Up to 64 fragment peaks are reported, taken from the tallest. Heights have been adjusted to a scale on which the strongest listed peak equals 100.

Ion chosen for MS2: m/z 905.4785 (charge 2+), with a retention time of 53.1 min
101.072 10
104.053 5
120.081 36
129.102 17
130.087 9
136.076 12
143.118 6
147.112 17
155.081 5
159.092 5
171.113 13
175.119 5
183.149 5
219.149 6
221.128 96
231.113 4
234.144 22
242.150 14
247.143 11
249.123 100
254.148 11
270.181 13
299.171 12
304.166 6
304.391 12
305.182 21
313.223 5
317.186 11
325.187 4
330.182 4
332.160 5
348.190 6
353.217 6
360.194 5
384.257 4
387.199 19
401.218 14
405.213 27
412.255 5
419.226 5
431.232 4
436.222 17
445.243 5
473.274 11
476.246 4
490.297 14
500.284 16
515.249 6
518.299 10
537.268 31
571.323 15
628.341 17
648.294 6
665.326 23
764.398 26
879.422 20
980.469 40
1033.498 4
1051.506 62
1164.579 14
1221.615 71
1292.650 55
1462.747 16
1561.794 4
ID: TFVGLAGLATDVQTMASK
Probability: 0.99
Modified residues: none | Chemical formula: C79H132N20O26S | Monoisotopic mass: 1808.9342 Da | Precursor mass error: +4.5 ppm | Matched intensity: 85% | Backbone bonds with an ion: 16 of 17 | Protein: Proteasome subunit beta (PCOR1329_LOCUS1212, A0ABN9PBW5) | Location: 51-68 | Precursor neutral mass: 1808.942 Da | Order taken from the database: T1-F2
What each peak is: b2 at 249.123, a2 at 221.128, y12 at 1221.615, y10 at 1051.506, y13 at 1292.650, y9 at 980.469, imm(F) at 120.081, y5 at 537.268, b4 at 405.213, y7 at 764.398, y6 at 665.326, y2 at 234.144, y3 at 305.182, y8 at 879.422, b4-H2O at 387.199, y1 at 147.112, y4 at 436.222, y1-H2O at 129.102, b7-H2O at 628.341, b5-H2O at 500.284, y15 at 1462.747, b6-H2O at 571.323, y11 at 1164.579, internal GLA at 242.150, internal VGL at 270.181, internal GL at 171.113, internal GLAG at 299.171, internal FV at 247.143, imm(Q) at 101.072, b5 at 518.299, y1-NH3 at 130.087, internal GL-CO at 143.118, internal FV-CO at 219.149, y6-NH3 at 648.294, b3 at 348.190, internal FVG at 304.166, imm(M) at 104.053, b3-H2O at 330.182, b2-H2O at 231.113, y10-H2O at 1033.498

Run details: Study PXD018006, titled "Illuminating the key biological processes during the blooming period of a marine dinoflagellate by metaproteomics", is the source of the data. Source species: Prorocentrum donghaiense. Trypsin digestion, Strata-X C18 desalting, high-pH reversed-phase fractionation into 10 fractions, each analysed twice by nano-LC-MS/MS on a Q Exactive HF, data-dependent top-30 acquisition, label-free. Sample details: material: cells (field phytoplankton); setting: coastal sea, dinoflagellate bloom area; extract: tryptic peptides, high-pH reversed-phase fraction. The digesting enzyme was trypsin. Which instrument and fragmentation? Q Exactive HF and HCD.